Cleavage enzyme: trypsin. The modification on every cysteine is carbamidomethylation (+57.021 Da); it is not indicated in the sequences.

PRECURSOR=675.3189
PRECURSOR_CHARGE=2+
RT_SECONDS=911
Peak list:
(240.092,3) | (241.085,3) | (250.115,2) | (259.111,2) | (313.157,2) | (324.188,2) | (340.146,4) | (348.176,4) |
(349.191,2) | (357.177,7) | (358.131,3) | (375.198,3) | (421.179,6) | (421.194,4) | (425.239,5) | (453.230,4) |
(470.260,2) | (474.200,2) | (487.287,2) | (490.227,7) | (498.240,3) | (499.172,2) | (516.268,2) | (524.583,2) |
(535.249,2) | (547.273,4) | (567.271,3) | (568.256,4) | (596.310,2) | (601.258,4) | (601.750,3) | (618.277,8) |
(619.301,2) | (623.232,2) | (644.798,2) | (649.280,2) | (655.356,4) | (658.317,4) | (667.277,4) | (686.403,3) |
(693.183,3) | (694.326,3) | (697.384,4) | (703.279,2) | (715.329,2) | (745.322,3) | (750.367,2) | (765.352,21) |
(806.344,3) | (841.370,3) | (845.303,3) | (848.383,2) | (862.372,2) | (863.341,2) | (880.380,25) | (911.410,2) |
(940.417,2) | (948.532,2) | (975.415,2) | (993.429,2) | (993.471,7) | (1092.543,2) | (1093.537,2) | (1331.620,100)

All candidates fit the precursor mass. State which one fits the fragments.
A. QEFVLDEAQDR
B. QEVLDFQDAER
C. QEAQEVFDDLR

Option B, QEVLDFQDAER.

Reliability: 99%
Assigned peaks: 375.198 -> y3, 490.227 -> y4, 618.277 -> y5, 765.352 -> y6, 880.380 -> y7, 993.471 -> y8, 1092.543 -> y9, 357.177 -> b3, 470.260 -> b4, 601.258 -> y5-NH3, 862.372 -> y7-H2O, 863.341 -> y7-NH3, 241.085 -> b2-NH3, 340.146 -> b3-NH3, 453.230 -> b4-NH3, 567.271 -> b5-H2O, 568.256 -> b5-NH3, 715.329 -> b6-NH3, 1093.537 -> y9 13C